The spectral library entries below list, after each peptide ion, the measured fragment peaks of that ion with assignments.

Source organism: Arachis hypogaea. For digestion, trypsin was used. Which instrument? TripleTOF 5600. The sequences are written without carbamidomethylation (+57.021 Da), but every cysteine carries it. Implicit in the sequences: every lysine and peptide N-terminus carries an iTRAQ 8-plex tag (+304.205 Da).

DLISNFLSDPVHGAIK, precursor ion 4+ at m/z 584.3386
103.056 = 2, 110.073 = 17 [immonium H], 136.077 = 2, 141.099 = 3, 143.104 = 5,
145.108 = 5, 147.111 = 4, 157.062 = 2, 169.136 = 5, 195.090 = 6 [HG internal],
201.184 = 15, 202.085 = 9 [SN internal], 203.186 = 5, 205.193 = 2, 217.101 = 2,
219.196 = 10, 221.198 = 3, 233.168 = 3, 234.127 = 4, 237.138 = 2,
248.119 = 4, 262.123 = 2, 266.129 = 6, 300.123 = 3, 304.134 = 7,
305.216 = 4 [intact tag], 322.154 = 3, 322.243 = 2, 334.192 = 3, 349.155 = 4,
351.217 = 2, 379.214 = 3, 417.216 = 3, 419.236 = 4, 420.240 = 100 [b1+],
451.319 = 16 [y1+], 461.306 = 2, 462.250 = 3 [PVHGA internal], 505.327 = 10 [a2+], 505.346 = 2,
525.315 = 3, 533.325 = 58 [b2+], 564.406 = 8 [y2+], 614.374 = 2, 618.407 = 3,
618.424 = 3, 635.436 = 4 [y3+], 635.458 = 2, 646.408 = 17 [b3+], 692.462 = 23 [y4+],
715.428 = 6 [b4-H2O+], 715.454 = 3, 733.419 = 2, 733.451 = 5, 829.498 = 5,
829.520 = 6 [y5+], 829.522 = 16, 829.544 = 4, 847.488 = 13 [b5+], 1025.629 = 2,
1025.643 = 9 [y7+], 1227.695 = 7 [y9+], 1340.785 = 7 [y10+], 1487.862 = 2 [y11+]
Probability correct: 99%

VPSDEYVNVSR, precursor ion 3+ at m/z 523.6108
102.054 = 3 [immonium E], 110.072 = 3, 130.062 = 4, 136.075 = 60 [immonium Y], 139.085 = 5,
141.097 = 14, 143.100 = 10, 143.109 = 3, 145.103 = 13, 147.109 = 10,
157.097 = 10 [PS-CO internal], 158.093 = 8 [y1-NH3+], 159.089 = 5, 161.111 = 3, 163.111 = 3,
169.097 = 5, 175.119 = 19 [y1+], 185.091 = 6 [PS internal], 186.123 = 11 [VN-CO internal], 201.182 = 8,
203.064 = 4, 214.118 = 19 [VN internal], 219.193 = 5, 235.144 = 9 [YV-CO internal], 245.123 = 13 [y2-NH3+],
262.150 = 10 [y2+], 263.139 = 5 [YV internal], 265.118 = 5, 282.108 = 11 [PSD-H2O internal], 300.120 = 17 [PSD internal],
304.226 = 12, 305.207 = 9, 305.209 = 19, 332.108 = 5 [SDE internal], 344.197 = 4 [y3-NH3+],
361.217 = 10 [y3+], 376.284 = 17 [a1+], 377.186 = 5, 401.163 = 3, 403.275 = 6,
404.279 = 100 [b1+], 420.239 = 5, 429.159 = 9 [PSDE internal], 434.249 = 4, 458.237 = 9 [y4-NH3+],
475.262 = 41 [y4+], 477.258 = 9, 574.332 = 43 [y5+], 606.342 = 4, 607.336 = 5,
633.352 = 6, 703.397 = 9 [b4+], 737.393 = 22 [y6+], 737.411 = 5, 832.416 = 5,
832.441 = 10 [b5+], 836.420 = 3, 848.417 = 6 [y7-H2O+], 866.435 = 9 [y7+], 866.460 = 5,
981.447 = 6, 981.470 = 7 [y8+], 1068.476 = 4, 1068.512 = 11 [y9+]
Probability correct: 99%